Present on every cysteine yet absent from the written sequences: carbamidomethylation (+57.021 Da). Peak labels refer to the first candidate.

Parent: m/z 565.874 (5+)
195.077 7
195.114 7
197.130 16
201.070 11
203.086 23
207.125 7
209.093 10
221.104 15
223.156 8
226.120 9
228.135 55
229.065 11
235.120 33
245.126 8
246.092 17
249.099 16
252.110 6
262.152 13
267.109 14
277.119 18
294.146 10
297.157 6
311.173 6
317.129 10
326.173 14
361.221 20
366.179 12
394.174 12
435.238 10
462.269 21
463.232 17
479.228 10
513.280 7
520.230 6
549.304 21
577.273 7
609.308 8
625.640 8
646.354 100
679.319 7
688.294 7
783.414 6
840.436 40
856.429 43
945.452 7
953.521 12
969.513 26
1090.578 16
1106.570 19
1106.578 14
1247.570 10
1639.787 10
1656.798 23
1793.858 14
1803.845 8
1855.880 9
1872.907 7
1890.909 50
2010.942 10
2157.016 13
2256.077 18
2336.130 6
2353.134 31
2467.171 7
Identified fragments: 262.152 [y2+ +SR] | 361.221 [y3+ +V] | 462.269 [y4+ +T] | 549.304 [y5+ +S] | 646.354 [y6+ +P] | 783.414 [y7+ +H] | 840.436 [y8+ +G] | 953.521 [y9+ +I] | 1090.578 [y10+ +H] | 625.640 [y18+++] | 228.135 [b3+ +GVA] | 245.126 [y2-NH3+] | 311.173 [b4-CH4SO+] | 252.110 [int(HGG)] | 326.173 [int(PVE)] | 366.179 [int(VEH)] | 463.232 [int(PVEH)] | 520.230 [int(PHGGGN)]
Peptide: GVAM(ox)NPVEHPHGGGNHQHIGHPSTVSR (about even, 55%) / GVAMNPVEHPHGGGNH(ox)QHIGHPSTVSR (less likely, 15%) / GVAMNPVEHPHGGGNHQH(ox)IGHPSTVSR (less likely, 15%)
Organism: Plasmodium falciparum

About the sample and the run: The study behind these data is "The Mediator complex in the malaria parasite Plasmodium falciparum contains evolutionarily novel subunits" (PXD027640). The sample derives from Plasmodium falciparum 3D7. The study asks whether Plasmodium falciparum has a Mediator complex. It identifies interaction partners of the conserved Mediator subunit PfMed31 by co-immunoprecipitation of HA-tagged PfMed31 from parasites, followed by mass spectrometry. Only one pull-down run is deposited. Sample details: strain: 3D7; genotype: PfMed31 HA-tagged; treatment: bait: PfMed31-HA. Digestion enzyme: trypsin. The experiment used Q Exactive as its mass spectrometer.